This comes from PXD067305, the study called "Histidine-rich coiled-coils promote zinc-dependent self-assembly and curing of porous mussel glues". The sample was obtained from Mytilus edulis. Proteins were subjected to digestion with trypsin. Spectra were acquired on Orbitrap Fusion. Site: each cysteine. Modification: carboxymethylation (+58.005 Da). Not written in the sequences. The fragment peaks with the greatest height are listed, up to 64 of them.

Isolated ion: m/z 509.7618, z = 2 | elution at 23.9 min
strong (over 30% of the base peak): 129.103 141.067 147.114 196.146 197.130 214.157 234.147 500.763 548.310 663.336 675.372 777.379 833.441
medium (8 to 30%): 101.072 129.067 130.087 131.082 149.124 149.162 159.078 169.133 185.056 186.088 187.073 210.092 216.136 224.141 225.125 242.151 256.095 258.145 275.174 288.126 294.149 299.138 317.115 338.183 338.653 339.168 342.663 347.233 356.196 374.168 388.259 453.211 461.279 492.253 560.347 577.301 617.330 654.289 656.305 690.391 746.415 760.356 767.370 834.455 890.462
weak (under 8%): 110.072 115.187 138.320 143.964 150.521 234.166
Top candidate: QLNDSNLSK - very high, 99%
PTMs: none | Formula: C41H71N13O17 | Explained intensity: 52% | Backbone bonds with an ion: 8 of 8 | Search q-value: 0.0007 | Protein match: Paramyosin (MEDL_24660, A0A8S3RM96) | Position in protein: 195-203 | Taxon: Mytilus edulis | Measured neutral mass: 1017.509 Da | Order not shown by the fragments: none
Ion assignments: 548.310 -> y5, 234.147 -> y2, 214.157 -> a2, 777.379 -> y7, 663.336 -> y6, 500.763 -> prec-H2O^2, 147.114 -> y1, 129.103 -> y1-H2O, 225.125 -> b2-NH3, 654.289 -> b6-H2O, 453.211 -> b4-H2O, 461.279 -> y4, 224.141 -> b2-H2O, 760.356 -> y7-NH3, 242.151 -> b2, 338.183 -> b3-H2O, 339.168 -> b3-NH3, 347.233 -> y3, 130.087 -> y1-NH3, 767.370 -> b7-H2O, 356.196 -> b3, 890.462 -> y8, 101.072 -> a1, 216.136 -> y2-H2O
Probably mixed in: ADSADTALQK/2 at m/z 510.25, with 187.073 -> b2, 275.174 -> y2, 388.259 -> y3, 560.347 -> y5, 675.372 -> y6, 833.441 -> y8